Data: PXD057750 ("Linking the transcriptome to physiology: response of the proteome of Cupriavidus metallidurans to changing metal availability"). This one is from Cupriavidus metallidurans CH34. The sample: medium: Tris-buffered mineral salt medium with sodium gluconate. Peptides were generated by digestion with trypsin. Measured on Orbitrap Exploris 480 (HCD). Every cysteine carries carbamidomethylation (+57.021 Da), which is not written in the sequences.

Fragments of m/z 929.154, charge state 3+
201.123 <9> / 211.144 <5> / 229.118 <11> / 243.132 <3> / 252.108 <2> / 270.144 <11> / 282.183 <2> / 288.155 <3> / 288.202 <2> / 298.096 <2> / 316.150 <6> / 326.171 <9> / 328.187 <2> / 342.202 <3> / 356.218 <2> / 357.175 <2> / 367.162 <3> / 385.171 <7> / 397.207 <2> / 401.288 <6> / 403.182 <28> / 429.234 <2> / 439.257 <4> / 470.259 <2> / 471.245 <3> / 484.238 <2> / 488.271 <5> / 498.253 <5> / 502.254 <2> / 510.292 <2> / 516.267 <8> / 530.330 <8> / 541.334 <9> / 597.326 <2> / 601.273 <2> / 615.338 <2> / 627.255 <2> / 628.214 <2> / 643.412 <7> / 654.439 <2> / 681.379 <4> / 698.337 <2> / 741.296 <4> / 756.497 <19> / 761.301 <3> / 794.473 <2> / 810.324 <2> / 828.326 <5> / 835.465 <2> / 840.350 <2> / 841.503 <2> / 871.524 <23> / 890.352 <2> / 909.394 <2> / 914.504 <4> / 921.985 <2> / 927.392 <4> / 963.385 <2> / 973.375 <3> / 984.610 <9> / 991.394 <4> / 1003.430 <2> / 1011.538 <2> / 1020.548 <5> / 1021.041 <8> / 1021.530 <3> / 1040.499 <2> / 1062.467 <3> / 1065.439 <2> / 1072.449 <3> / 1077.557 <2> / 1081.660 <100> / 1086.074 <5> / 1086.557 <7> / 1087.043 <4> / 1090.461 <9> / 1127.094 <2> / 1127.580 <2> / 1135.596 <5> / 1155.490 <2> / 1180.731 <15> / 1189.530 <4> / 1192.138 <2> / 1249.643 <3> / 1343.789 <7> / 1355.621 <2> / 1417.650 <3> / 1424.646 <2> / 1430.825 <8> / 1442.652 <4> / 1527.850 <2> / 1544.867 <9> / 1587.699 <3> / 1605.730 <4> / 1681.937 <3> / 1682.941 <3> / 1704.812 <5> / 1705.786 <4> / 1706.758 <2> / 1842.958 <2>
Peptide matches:
- SSIDIVSLECHNSYVPIDLIELIR (prob. 0.99)
Modifications: only the fixed ones | Elemental formula: C123H201N31O40S | Intensity explained: 73% | Bonds covered: 17 of 23 | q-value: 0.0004 | Residues whose order the peaks leave open: S1-I3, S7-C10, I23-R24
Marked peaks:
201.123,int(SI)
211.144,int(PI)
229.118,int(ID)
243.132,int(LE)
252.108,int(HN)
270.144,b3-H2O
288.155,b3
288.202,y2
298.096,int(CH)
316.150,int(SID)
326.171,int(PID)
328.187,int(DIV)
342.202,int(IDI)
356.218,int(LIE)
385.171,b4-H2O
401.288,y3
403.182,b4
429.234,int(SIDI)
439.257,int(PIDL)
471.245,int(DLIE)
488.271,a5
498.253,b5-H2O
516.267,b5
530.330,y4
541.334,y9++
597.326,b6-H2O
615.338,b6
643.412,y5
681.379,int(PIDLIE)
756.497,y6
871.524,y7
984.610,y8
1077.557,y18-NH3++
1081.660,y9
1086.074,y18++
1127.094,y19-NH3++
1135.596,y19++
1180.731,y10
1192.138,y20++
1343.789,y11
1355.621,b12
1424.646,b13-H2O
1430.825,y12
1442.652,b13
1527.850,y13-NH3
1544.867,y13
1587.699,b14-H2O
1605.730,b14
1681.937,y14
1682.941,y14 isotope